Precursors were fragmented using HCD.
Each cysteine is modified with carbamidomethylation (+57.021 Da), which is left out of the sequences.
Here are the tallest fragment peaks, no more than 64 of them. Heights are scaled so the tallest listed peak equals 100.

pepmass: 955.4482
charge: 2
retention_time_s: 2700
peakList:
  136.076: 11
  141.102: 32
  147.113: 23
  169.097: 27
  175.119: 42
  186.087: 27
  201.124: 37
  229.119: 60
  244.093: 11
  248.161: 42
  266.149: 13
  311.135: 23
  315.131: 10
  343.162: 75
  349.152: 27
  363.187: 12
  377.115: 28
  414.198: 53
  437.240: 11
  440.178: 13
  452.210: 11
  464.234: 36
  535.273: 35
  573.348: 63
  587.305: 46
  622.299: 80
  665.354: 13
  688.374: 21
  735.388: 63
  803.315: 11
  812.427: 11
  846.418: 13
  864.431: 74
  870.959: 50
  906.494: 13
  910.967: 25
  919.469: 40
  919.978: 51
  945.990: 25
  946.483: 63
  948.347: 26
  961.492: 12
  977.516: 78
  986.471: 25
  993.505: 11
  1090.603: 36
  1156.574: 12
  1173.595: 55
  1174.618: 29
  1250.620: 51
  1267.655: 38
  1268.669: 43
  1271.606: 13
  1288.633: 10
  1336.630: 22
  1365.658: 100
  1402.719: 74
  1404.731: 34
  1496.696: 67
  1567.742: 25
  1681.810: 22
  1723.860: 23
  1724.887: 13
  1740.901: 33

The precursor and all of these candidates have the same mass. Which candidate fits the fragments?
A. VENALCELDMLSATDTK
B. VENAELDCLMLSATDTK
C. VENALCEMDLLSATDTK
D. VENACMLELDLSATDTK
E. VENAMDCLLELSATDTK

VENAMDCLLELSATDTK (E). The number of matched b and y ions is 13 for A, 13 for B, 13 for C, 13 for D and 17 for E.

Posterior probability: 99%
Peak annotations: y1 (147.113), NA internal (186.087), a2 (201.124), b2 (229.119), EN internal (244.093), y2 (248.161), ENA internal (315.131), b3 (343.162), y3 (363.187), b4 (414.198), y4 (464.234), y5 (535.273), y6 (622.299), y7 (735.388), y8-H2O (846.418), y8 (864.431), y9 (977.516), y10 (1090.603), y11 (1250.620), y12 (1365.658), y13 (1496.696), y14 (1567.742)
Another precursor seems to contribute: APPIELDAVWEDIRER, charge 2, m/z 955.00; its peaks: b2 (169.097), y1 (175.119), b3 (266.149), y4 (573.348), y5 (688.374), b9 (906.494), y9 (1173.595), y10 (1288.633), y14 (1740.901)